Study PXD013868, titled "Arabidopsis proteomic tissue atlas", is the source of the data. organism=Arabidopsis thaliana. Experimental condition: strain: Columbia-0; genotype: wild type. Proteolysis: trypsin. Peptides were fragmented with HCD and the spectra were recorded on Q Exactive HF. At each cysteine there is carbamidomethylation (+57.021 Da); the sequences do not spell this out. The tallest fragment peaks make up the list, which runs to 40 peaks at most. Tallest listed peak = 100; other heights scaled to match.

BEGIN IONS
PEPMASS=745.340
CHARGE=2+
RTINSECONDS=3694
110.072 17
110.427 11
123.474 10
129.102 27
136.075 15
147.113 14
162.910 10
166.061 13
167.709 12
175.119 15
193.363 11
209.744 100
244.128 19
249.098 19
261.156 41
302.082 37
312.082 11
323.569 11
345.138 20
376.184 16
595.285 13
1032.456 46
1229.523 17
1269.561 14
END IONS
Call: AGDTIHEFGWDNK
Chance of being right: 0.99
Modified residues: none; Theoretical neutral mass: 1488.6634 Da; Matched intensity: 44%; Backbone bonds with an ion: 6 of 12; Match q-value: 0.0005; Measured neutral mass: 1488.665 Da
Marked peaks: 1032.46 (y8) | 261.16 (y2) | 129.10 (y1-18) | 345.14 (b4) | 244.13 (y2-17) | 110.07 (imm H) | 1229.52 (b11) | 376.18 (y3) | 147.11 (y1) | 595.29 (b6)